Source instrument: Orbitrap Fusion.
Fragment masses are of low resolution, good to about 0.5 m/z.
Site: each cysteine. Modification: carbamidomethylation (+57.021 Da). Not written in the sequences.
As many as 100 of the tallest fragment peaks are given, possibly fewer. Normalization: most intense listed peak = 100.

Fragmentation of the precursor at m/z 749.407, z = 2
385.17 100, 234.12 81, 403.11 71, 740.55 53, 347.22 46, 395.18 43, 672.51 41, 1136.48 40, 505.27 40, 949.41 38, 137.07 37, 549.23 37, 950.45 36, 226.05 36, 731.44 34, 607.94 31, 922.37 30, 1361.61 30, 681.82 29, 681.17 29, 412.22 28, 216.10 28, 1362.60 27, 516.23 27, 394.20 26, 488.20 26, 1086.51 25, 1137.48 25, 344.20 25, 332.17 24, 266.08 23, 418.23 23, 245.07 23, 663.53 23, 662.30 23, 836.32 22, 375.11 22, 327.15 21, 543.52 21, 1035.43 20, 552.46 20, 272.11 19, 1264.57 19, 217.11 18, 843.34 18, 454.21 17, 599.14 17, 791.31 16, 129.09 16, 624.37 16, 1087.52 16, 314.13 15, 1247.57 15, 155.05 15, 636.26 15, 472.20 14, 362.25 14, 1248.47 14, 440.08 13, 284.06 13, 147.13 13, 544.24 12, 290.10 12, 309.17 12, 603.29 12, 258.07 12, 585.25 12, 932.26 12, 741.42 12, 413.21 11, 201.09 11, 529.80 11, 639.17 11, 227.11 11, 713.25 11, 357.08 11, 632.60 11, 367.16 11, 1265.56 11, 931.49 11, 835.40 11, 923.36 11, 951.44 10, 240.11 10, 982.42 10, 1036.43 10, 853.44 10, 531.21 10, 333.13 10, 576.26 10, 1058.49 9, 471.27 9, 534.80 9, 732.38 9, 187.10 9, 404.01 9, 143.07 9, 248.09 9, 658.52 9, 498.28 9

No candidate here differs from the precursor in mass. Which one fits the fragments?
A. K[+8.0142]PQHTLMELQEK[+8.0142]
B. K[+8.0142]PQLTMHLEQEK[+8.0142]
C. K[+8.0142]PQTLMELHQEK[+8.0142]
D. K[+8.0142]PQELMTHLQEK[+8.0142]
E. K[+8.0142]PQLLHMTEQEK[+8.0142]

Result: C, K[+8.0142]PQTLMELHQEK[+8.0142]. Totals of matched b and y ions: 16 for A, 17 for B, 23 for C, 17 for D and 14 for E.

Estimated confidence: very strong
What each peak is: 137.07 is y1-H2O | 155.05 is y1 | 216.10 is b2-H2O | 234.12 is b2 | 266.08 is y2-H2O | 284.06 is y2 | 344.20 is b3-H2O | 362.25 is b3 | 395.18 is y3-NH3 | 412.22 is y3 | 531.21 is y4-H2O | 549.23 is y4 | 576.26 is b5 | 607.94 is b10++ | 662.30 is y5 | 672.51 is b11++ or y11-H2O++ | 740.55 is p-H2O++ | 791.31 is y6 | 836.32 is b7 | 922.37 is y7 | 923.36 is y7 iso1 | 931.49 is b8-H2O | 949.41 is b8 | 1035.43 is y8 | 1036.43 is y8 iso1 | 1086.51 is b9 | 1087.52 is b9 iso1 | 1136.48 is y9 | 1137.48 is y9 iso1 | 1247.57 is y10-NH3 | 1248.47 is y10-NH3 iso1 | 1264.57 is y10 | 1265.56 is y10 iso1 | 1361.61 is y11 | 1362.60 is y11 iso1